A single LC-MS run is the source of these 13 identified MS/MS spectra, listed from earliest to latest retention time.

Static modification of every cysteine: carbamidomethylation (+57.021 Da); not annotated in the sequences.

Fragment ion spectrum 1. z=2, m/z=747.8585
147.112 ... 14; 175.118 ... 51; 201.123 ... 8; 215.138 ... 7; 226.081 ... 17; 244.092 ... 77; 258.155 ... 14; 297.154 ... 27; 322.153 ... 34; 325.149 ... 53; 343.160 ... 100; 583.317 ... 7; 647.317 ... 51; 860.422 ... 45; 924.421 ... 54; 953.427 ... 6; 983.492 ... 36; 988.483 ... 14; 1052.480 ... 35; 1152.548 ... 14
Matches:
  ENVVQGGYPLDM[Oxidation]R with an M+1 precursor (99%)
Calculated monoisotopic mass: 1492.6980 Da; Matched intensity: 83%; Cleavages seen: 7 of 12; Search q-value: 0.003
Labelled peaks:
343.160 b3
244.092 b2
924.421 y8
325.149 b3-H2O
175.118 y1
647.317 y5
860.422 y8-CH4SO
1052.480 y9
322.153 y2
226.081 b2-H2O
258.155 y2-CH4SO
988.483 y9-CH4SO
583.317 y5-CH4SO

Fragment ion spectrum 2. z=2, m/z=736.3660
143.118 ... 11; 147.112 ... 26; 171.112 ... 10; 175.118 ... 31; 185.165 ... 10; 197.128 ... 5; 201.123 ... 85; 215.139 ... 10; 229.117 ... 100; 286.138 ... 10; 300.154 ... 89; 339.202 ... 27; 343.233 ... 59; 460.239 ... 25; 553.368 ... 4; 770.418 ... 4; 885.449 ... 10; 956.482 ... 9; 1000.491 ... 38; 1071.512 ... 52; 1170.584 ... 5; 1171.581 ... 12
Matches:
  DLAVDADGCPIPVK with an M+2 precursor (99%)
Calculated monoisotopic mass: 1468.7232 Da; Matched intensity: 78%; Cleavages seen: 9 of 13
Labelled peaks:
229.117 b2
300.154 b3
201.123 a2
343.233 y3
1071.512 y10
147.112 y1
1171.581 y11 iso1
143.118 internal AV-CO
171.112 internal AV
885.449 y8
286.138 internal AVD
956.482 y9
1170.584 y11
197.128 internal PV
770.418 y7
553.368 y5

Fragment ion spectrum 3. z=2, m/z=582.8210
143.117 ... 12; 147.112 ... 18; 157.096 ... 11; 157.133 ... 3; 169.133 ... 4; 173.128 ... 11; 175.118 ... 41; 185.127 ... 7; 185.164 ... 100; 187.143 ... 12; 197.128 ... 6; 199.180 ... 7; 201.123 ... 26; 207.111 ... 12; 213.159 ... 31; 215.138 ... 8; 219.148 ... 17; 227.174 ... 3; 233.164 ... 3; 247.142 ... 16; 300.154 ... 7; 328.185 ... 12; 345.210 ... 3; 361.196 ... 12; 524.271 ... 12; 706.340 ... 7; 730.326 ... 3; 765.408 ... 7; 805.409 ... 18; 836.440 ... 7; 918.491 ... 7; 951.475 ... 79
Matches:
  LVDALQFTEK with an M+1 precursor (99%)
Calculated monoisotopic mass: 1162.6234 Da; Matched intensity: 54%; Cleavages seen: 5 of 9; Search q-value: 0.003
Labelled peaks:
185.164 a2
951.475 y8
213.159 b2
147.112 y1
328.185 b3
524.271 y4
300.154 internal DAL
185.127 internal AL
836.440 y7
765.408 y6
157.133 internal AL-CO

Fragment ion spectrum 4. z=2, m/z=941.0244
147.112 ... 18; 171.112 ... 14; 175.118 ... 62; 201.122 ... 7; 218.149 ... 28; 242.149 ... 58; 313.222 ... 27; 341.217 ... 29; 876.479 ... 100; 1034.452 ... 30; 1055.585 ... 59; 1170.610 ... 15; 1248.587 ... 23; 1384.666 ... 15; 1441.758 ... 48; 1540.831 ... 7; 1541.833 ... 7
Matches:
  LGAVVSAIDIRPAAAEQ[Deamidated]AK (85%)
Calculated monoisotopic mass: 1880.0367 Da; Matched intensity: 58%; Cleavages seen: 8 of 18; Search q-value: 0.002
Labelled peaks:
1055.585 y10
242.149 b3
1441.758 y14
341.217 b4
218.149 y2
313.222 a4
147.112 y1
1170.610 y11
171.112 b2
1541.833 y15 iso1
1540.831 y15
201.122 y2-NH3

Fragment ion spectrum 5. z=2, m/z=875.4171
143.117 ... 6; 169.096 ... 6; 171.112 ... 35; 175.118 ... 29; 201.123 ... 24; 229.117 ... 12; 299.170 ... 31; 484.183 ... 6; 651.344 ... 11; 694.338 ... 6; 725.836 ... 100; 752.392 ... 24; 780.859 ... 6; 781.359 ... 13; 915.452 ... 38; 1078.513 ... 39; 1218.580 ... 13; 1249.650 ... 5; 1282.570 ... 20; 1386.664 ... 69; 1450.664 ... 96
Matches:
  VAQPAGM[Oxidation]YYTSEFLR with an M+1 precursor (99%)
Calculated monoisotopic mass: 1747.8240 Da; Matched intensity: 91%; Cleavages seen: 8 of 14; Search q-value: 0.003
Labelled peaks:
725.836 y12²⁺
1450.664 y12
1386.664 y12-CH4SO
1078.513 y8
915.452 y7
171.112 b2
299.170 b3
175.118 y1
752.392 y6
1282.570 y10
781.359 y13-NH3²⁺
1218.580 y10-CH4SO
651.344 y5
143.117 a2
780.859 y13-H2O²⁺
169.096 internal PA

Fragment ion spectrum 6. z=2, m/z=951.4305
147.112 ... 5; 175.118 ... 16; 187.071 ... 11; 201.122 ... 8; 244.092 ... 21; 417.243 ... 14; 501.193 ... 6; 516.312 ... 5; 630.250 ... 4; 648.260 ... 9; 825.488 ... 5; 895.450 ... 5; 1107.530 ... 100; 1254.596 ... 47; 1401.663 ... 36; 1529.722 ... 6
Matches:
  DAGQ[Deamidated]GAFFPDSEYVAAGAK (90%)
Calculated monoisotopic mass: 1900.8479 Da; Matched intensity: 93%; Cleavages seen: 10 of 18
Labelled peaks:
1107.530 y11
1254.596 y12
1401.663 y13
244.092 b3
417.243 y5
187.071 b2
648.260 b7
201.122 y2-NH3
501.193 b6
1529.722 y15
516.312 y6
895.450 y9
147.112 y1
630.250 b7-H2O

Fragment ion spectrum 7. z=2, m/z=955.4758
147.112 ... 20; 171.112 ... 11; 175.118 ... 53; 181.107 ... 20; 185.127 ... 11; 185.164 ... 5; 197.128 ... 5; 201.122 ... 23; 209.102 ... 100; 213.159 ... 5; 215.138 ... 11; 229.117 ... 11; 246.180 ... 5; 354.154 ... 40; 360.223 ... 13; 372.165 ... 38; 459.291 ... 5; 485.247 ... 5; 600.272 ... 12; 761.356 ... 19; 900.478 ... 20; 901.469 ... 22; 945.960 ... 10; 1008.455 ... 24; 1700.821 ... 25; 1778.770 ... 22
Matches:
  HAYLDFNFPDTQVNVK with an M+2 precursor (98%)
Calculated monoisotopic mass: 1906.9214 Da; Matched intensity: 63%; Cleavages seen: 9 of 15
Labelled peaks:
209.102 b2
354.154 b3-H2O
372.165 b3
1008.455 b8
201.122 internal LD-CO
181.107 a2
147.112 y1
900.478 y8
360.223 y3
600.272 b5
229.117 internal LD
485.247 b4
246.180 y2
459.291 y4

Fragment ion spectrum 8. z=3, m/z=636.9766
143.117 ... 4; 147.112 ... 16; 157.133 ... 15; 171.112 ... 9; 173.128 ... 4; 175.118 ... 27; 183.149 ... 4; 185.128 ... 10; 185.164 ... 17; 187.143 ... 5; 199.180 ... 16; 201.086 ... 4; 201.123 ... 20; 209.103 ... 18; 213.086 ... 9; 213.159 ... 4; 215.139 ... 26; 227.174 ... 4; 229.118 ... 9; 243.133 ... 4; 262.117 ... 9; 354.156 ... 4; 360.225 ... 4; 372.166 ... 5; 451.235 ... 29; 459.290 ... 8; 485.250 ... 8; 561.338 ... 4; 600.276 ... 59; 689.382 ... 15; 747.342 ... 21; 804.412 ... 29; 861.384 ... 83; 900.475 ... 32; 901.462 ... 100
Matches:
  HAYLDFNFPDTQ[Deamidated]VNVK (95%)
Calculated monoisotopic mass: 1907.9054 Da; Matched intensity: 71%; Cleavages seen: 12 of 15; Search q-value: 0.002
Labelled peaks:
901.462 y8
861.384 b7
600.276 b5
451.235 y8²⁺
804.412 y7
747.342 b6
201.123 internal LD-CO
209.103 b2
147.112 y1
689.382 y6
229.118 internal LD
213.086 internal PD
262.117 internal FN
485.250 b4
459.290 y4
372.166 b3
360.225 y3
243.133 b4²⁺
354.156 b3-H2O

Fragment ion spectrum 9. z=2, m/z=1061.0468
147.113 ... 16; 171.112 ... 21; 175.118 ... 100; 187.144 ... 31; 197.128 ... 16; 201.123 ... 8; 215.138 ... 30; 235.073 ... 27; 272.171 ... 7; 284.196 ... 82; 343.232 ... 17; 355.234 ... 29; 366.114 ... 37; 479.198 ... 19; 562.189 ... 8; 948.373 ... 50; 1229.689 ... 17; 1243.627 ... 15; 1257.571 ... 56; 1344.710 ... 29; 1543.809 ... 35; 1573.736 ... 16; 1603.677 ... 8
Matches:
  M[Oxidation]SMIVAQN[Deamidated]GPGITNFVTPVK (90%)
Calculated monoisotopic mass: 2120.0646 Da; Matched intensity: 41%; Cleavages seen: 8 of 19
Labelled peaks:
284.196 internal IVA
366.114 b3
1543.809 y15
1344.710 y13
235.073 b2
479.198 b4
1229.689 y12
343.232 y3
147.113 y1

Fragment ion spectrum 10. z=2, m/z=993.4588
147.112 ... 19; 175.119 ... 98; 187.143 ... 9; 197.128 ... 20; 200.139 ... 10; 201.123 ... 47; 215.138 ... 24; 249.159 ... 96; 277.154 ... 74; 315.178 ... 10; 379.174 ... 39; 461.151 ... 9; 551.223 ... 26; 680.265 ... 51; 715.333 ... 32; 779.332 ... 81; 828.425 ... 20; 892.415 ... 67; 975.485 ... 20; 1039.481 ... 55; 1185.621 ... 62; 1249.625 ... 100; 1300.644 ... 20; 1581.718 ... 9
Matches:
  IYEN[Deamidated]TDPLFIVEGN[Deamidated]GM[Oxidation]R (90%)
  IYENTDPLFIVEGN[Deamidated]GM[Oxidation]R with an M+1 precursor (5%)
The 1 Da shift has two readings: isotope or deamidation.
Calculated monoisotopic mass: 1984.9088 Da; Matched intensity: 84%; Cleavages seen: 9 of 16
Labelled peaks (top candidate):
1249.625 y11
175.119 y1
249.159 a2
779.332 y7
277.154 b2
892.415 y8
1185.621 y11-CH4SO
1039.481 y9
680.265 y6
379.174 y3
715.333 y7-CH4SO
551.223 y5
975.485 y9-CH4SO
1300.644 y12-CH4SO
315.178 y3-CH4SO
461.151 internal EN[Deamidated]TD

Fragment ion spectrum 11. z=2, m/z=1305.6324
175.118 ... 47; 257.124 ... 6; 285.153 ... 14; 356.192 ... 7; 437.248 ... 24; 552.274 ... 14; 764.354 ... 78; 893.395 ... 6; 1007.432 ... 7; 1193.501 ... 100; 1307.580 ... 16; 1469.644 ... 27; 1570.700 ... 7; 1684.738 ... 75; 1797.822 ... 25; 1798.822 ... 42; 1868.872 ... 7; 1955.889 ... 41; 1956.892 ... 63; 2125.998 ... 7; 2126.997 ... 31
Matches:
  GGAVAQGLSAINTYIGENEPDDYVR with an M+1 precursor (98%)
Calculated monoisotopic mass: 2608.2405 Da; Matched intensity: 98%; Cleavages seen: 16 of 24; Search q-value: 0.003
Labelled peaks:
1193.501 y10
764.354 y6
1684.738 y14
1956.892 y17 iso1
175.118 y1
1798.822 y15 iso1
1955.889 y17
2126.997 y19 iso1
1469.644 y12
1797.822 y15
437.248 y3
552.274 y4
285.153 b4
1570.700 y13
2125.998 y19
356.192 b5
1868.872 y16
1007.432 y8
893.395 y7
257.124 internal AQG

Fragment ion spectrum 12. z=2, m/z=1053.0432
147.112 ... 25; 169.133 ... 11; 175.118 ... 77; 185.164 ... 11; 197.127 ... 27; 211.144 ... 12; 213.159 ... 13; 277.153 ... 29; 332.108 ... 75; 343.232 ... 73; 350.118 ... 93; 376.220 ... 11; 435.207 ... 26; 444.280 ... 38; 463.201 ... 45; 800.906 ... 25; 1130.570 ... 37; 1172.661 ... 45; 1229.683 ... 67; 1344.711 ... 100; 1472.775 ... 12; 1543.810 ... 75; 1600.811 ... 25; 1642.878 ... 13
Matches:
  MSMIVAQN[Deamidated]GPGITNFVTPVK (99%)
Calculated monoisotopic mass: 2104.0697 Da; Matched intensity: 78%; Cleavages seen: 10 of 19; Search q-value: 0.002
Labelled peaks:
1344.711 y13
350.118 b3
1543.810 y15
332.108 b3-H2O
343.232 y3
1229.683 y12
463.201 b4
1172.661 y11
444.280 y4
197.127 internal PV
435.207 a4
147.112 y1
1642.878 y16
213.159 internal IV
1472.775 y14
185.164 internal IV-CO
169.133 internal PV-CO

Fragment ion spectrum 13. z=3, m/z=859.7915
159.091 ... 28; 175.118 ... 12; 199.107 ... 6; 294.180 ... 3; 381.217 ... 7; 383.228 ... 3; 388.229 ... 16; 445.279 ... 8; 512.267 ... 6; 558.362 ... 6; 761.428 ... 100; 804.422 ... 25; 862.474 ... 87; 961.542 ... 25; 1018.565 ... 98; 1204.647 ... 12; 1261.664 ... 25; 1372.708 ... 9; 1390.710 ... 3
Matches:
  ADKQTFLPTLAEGWGVTPYIGGVR with an M+1 precursor (90%)
Calculated monoisotopic mass: 2575.3435 Da; Matched intensity: 96%; Cleavages seen: 10 of 23; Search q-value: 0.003
Labelled peaks:
761.428 y7
1018.565 y10
862.474 y8
159.091 W immonium
804.422 b7
961.542 y9
1261.664 y12
388.229 y4
175.118 y1
1204.647 y11
1372.708 b13
381.217 y7²⁺
512.267 internal PTLAE
199.107 internal PT
1390.710 y13
383.228 internal PTLA

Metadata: Peptides were produced with trypsin as the protease. Run on Q Exactive HF.